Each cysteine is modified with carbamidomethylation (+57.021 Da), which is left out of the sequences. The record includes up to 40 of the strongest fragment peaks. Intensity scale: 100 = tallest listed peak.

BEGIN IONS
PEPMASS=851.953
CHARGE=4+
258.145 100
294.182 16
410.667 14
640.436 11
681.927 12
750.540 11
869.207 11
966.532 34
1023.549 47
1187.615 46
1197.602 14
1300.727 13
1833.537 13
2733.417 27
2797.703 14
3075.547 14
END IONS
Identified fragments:
y2+ 294.182
y8+ 966.532
y9+ 1023.549
y25+ 2733.417
b3+ 258.145
Candidate: SAVIGMIGAVLGIERDHSLGEIYGPGYLELFK
Probability: 60%
Alternatives: none of these (prob. 40%)

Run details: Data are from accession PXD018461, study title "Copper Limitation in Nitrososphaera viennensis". Source species: Nitrososphaera viennensis EN76. Biomass filtered, bead-beating lysis, TRIzol protein extraction, methanol/acetone wash, in-solution Lys-C/trypsin digestion, desalting; 0.5 µg peptides on EASY-Spray C18, label-free DDA HCD on Q Exactive Plus. Protein digestion was performed with trypsin. Instrument = Q Exactive Plus. Processing: isotope clusters collapsed and converted to charge 1; other peaks left as measured.